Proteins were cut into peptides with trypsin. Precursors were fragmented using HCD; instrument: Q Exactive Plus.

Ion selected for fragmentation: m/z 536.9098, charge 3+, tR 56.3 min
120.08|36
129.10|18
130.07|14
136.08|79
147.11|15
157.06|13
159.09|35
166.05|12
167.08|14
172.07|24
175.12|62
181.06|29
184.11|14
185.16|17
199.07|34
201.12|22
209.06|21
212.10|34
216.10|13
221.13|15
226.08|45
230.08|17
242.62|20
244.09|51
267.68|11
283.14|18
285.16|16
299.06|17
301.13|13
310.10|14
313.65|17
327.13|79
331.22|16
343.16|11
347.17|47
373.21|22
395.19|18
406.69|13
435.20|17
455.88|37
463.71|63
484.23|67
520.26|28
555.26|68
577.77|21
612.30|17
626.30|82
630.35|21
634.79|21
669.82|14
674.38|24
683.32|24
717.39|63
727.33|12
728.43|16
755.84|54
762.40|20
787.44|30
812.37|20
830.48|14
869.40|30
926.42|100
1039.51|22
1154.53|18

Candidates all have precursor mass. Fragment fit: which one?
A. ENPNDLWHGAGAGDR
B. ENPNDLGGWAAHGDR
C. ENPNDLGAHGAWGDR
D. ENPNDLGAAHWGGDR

The answer is ENPNDLGGWAAHGDR, option B. How many b and y ions match? 11 for A, 20 for B, 13 for C and 14 for D.

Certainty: secure, 99%
Assignments: W immonium at 159.09 | y1 at 175.12 | NP-CO internal at 184.11 | NP internal at 212.10 | a2 at 216.10 | b2-H2O at 226.08 | ND internal at 230.08 | y4^2 at 242.62 | b2 at 244.09 | GGW internal at 301.13 | y6^2 at 313.65 | PND internal at 327.13 | NDL internal at 343.16 | y3 at 347.17 | y7^2 at 406.69 | y8^2 at 435.20 | y13^3 at 455.88 | y9^2 at 463.71 | y4 at 484.23 | y10^2 at 520.26 | y5 at 555.26 | y11^2 at 577.77 | y6 at 626.30 | y12^2 at 634.79 | y13^2 at 683.32 | y7 at 812.37 | y8 at 869.40 | y9 at 926.42 | y10 at 1039.51 | y11 at 1154.53